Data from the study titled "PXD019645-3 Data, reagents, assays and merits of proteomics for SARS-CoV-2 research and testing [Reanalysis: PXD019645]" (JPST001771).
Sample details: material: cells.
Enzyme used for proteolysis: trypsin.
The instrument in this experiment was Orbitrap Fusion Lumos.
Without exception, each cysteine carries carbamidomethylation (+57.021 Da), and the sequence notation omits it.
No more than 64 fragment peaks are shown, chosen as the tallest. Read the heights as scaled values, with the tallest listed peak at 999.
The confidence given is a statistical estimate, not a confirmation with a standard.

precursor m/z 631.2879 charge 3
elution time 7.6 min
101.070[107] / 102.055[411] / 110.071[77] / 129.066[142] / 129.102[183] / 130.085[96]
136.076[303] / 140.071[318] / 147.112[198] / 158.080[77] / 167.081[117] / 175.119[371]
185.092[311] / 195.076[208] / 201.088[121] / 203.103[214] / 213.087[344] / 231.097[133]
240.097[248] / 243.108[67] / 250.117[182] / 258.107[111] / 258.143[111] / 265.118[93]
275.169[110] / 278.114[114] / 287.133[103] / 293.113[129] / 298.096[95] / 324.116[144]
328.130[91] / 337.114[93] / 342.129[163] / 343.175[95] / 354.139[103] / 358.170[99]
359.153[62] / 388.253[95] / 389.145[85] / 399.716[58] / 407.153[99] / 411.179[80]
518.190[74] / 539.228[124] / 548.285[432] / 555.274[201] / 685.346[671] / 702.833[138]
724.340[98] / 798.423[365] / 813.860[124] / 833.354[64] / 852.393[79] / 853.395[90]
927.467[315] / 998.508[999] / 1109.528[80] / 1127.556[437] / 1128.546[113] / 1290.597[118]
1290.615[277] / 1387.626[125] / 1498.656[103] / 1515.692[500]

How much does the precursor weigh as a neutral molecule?
1890.842 Da = 3 × (m/z − 1.00728).

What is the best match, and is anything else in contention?
ETEQNYEAEIHCLQK (0.99)

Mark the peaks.
ion	m/z
Imm-Q	101.070
a1	102.055
Imm-H	110.071
y1-H2O	129.102
y1-NH3	130.085
Imm-Y	136.076
y1	147.112
int. EA	201.088
a2	203.103
b2-H2O	213.087
b2	231.097
int. EQ-H2O	240.097
int. QN	243.108
int. NY-CO	250.117
int. EQ	258.107
y2-NH3	258.143
int. YE-CO	265.118
y2	275.169
int. NY	278.114
int. YE	293.113
int. HC	298.096
b3-H2O	342.129
y5 2+	343.175
int. TEQ	359.153
y3	388.253
int. NYE-H2O	389.145
y6 2+	399.716
int. NYE	407.153
int. IHC	411.179
y4	548.285
y9-H2O 2+	555.274
y5	685.346
y11 2+	702.833
y6	798.423
y7	927.467
y8	998.508
y9-H2O	1109.528
y9	1127.556
y10	1290.615
y11-NH3	1387.626
y12-NH3	1515.692